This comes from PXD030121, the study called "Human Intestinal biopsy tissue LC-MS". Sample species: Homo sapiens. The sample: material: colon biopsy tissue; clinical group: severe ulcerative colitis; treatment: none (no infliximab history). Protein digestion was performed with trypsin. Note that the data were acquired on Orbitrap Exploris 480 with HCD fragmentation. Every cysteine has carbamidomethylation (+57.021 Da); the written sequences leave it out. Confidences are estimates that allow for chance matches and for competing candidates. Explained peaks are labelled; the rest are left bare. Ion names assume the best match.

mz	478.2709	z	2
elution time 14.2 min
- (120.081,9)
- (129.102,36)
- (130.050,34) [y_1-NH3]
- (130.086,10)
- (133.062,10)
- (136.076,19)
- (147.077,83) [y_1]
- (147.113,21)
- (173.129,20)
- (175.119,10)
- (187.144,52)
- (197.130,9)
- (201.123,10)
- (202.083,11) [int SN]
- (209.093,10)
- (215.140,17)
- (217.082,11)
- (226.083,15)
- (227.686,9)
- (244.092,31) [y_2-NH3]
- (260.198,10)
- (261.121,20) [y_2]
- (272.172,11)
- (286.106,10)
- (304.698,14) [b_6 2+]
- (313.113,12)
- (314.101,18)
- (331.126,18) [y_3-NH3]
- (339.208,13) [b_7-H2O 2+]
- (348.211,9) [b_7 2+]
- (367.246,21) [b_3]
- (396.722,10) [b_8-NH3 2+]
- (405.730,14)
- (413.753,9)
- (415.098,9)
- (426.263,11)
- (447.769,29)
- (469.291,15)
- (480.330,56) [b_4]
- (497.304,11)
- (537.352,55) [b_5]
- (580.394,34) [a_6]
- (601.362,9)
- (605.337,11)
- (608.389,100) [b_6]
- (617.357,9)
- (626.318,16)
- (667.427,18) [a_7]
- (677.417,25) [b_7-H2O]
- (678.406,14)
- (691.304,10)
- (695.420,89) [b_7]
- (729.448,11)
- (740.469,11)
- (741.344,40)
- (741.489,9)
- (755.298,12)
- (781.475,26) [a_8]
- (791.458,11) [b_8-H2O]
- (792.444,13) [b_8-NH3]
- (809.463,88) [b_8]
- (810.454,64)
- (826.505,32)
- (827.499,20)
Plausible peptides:
1. RPLLGASNQ - high, 99%
Calculated monoisotopic mass: 954.5247 Da | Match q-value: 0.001 | Protein match: Eosinophil peroxidase (EPX, P11678) | Taxon: Homo sapiens | Observed mass: 954.527 Da